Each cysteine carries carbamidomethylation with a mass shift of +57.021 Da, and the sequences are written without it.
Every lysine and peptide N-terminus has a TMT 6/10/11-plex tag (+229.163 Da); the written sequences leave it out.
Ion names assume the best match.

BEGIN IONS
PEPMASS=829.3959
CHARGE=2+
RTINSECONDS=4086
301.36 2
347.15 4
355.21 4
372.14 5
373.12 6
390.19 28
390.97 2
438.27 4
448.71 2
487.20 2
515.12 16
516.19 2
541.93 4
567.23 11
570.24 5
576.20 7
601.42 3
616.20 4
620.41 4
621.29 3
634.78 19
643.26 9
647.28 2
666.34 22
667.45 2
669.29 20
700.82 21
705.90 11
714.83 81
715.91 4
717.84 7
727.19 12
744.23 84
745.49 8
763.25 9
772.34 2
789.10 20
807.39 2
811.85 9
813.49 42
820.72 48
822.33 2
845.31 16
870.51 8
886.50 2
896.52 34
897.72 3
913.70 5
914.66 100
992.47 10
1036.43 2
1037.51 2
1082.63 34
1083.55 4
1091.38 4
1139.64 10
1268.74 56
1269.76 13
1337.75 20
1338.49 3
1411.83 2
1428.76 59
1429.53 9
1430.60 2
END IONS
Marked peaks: 914.66 = b6, 744.23 = y7, 714.83 = b11²⁺, 1428.76 = b11, 1268.74 = b10, 820.72 = parent-H2O²⁺, 813.49 = b5, 1082.63 = b8, 896.52 = b6-H2O, 390.19 = y3, 666.34 = b4, 634.78 = b10²⁺, 845.31 = y8, 1269.76 = b10 iso1, 567.23 = b3, 705.90 = b11-H2O²⁺, 1139.64 = b9, 992.47 = y9, 576.20 = y5, 373.12 = y3-NH3, 372.14 = y3-H2O, 1083.55 = b8 iso1, 438.27 = b2, 1091.38 = y10, 897.72 = b6-H2O iso1, 647.28 = y6, 886.50 = a6, 301.36 = b1, 667.45 = b4 iso1
Candidate: AHEVFTPAGECPN
Estimated probability: 0.99
Theoretical neutral mass: 1656.7769 Da; Error: +0.2 ppm; Explained intensity: 75%; Cleavages seen: 11 of 12; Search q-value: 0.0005; Protein match: NADPH-dependent oxidoreductase (PAPYR_896, A0ABQ8UXJ1); Peptide ends: one end was not made by the enzyme

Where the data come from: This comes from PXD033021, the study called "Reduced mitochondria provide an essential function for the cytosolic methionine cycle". Species: Paratrimastix pyriformis. Experimental condition: material: cells; tmt channels: differential centrifugation subcellular fractions (LOPIT). The digesting enzyme was trypsin. The instrument was Orbitrap Fusion, and the fragmentation method was CID. Fragment masses are of low resolution, good to about 0.5 m/z.